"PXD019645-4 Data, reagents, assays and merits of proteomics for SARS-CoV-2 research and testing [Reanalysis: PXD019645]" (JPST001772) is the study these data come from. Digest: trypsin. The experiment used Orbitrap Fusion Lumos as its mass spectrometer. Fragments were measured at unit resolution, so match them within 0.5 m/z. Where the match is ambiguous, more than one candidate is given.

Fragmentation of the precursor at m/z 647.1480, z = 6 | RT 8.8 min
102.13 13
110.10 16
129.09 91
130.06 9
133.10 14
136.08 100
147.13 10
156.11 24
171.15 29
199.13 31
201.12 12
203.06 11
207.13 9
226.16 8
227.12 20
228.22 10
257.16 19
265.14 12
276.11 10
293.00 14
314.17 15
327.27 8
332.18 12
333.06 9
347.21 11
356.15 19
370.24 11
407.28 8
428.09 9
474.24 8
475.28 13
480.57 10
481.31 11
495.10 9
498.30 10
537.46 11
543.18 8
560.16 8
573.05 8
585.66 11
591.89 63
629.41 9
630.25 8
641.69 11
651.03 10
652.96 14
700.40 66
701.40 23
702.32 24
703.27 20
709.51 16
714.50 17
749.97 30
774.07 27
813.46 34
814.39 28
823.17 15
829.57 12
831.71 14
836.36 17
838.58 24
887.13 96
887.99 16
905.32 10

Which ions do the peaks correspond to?
147.13: y1
347.21: y3
475.28: y4
700.40: y6
813.46: y7
573.05: y10^2
709.51: y12^2
774.07: y13^2
838.58: y14^2
887.13: y15^2
199.13: b2
327.27: b3
714.50: b13^2
749.97: b14^2
129.09: y1-18
171.15: a2
407.28: b4-17 or y7^2
110.10: immonium H
136.08: immonium Y
701.40: y6 M+1

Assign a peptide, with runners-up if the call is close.
VVKPESNDKETEAAYESDIPEELC(cam)GHHLPQQSLK, secure

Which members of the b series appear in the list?
b2, b3, b13 and b14.

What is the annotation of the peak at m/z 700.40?
The m/z 700.40 peak is y6, meaning the last 6 residues (PQQSLK), charge 1+.